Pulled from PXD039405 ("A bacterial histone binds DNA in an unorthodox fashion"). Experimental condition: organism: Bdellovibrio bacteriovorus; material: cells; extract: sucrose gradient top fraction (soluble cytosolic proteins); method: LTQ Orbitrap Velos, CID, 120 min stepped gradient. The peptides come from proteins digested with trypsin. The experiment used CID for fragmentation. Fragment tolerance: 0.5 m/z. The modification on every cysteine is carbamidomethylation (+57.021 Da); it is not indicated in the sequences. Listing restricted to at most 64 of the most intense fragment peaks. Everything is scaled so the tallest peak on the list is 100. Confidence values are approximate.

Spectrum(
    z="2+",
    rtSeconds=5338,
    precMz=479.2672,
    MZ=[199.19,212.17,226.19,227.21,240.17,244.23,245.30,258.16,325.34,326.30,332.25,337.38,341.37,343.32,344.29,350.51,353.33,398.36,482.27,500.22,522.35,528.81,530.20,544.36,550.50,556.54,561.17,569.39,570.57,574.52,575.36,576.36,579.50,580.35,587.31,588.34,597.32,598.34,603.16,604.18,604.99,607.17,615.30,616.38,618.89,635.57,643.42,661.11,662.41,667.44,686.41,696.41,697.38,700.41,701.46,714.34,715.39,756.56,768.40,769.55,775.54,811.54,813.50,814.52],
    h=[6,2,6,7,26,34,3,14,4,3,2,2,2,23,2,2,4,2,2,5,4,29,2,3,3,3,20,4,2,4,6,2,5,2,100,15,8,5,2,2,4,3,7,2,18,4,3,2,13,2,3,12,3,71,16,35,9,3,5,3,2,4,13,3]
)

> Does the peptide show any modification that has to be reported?
No, nothing to report.

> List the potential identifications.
{"GSLLEDVPK": "99%"}

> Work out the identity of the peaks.
244.23 [y2], 343.32 [y3], 587.31 [y5], 700.41 [y6], 813.50 [y7], 258.16 [b3], 500.22 [b5], 615.30 [b6], 714.34 [b7], 811.54 [b8], 226.19 [y2-H2O], 569.39 [y5-H2O], 240.17 [b3-H2O], 353.33 [b4-H2O], 482.27 [b5-H2O], 597.32 [b6-H2O], 696.41 [b7-H2O], 686.41 [a7], 588.34 [y5 isotope], 616.38 [b6 isotope], 697.38 [b7-H2O isotope], 701.46 [y6 isotope], 715.39 [b7 isotope], 814.52 [y7 isotope]

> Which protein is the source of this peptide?
Two-component response regulator (Bd2139, Q6ML78, Bdellovibrio bacteriovorus), residues 108 to 116.

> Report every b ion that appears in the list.
b3, b5, b6, b7 and b8.

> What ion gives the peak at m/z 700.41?
You are looking at y6 at m/z 700.41, which corresponds to the last 6 residues (LEDVPK), charge 1+.

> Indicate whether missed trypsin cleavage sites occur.
No site was missed.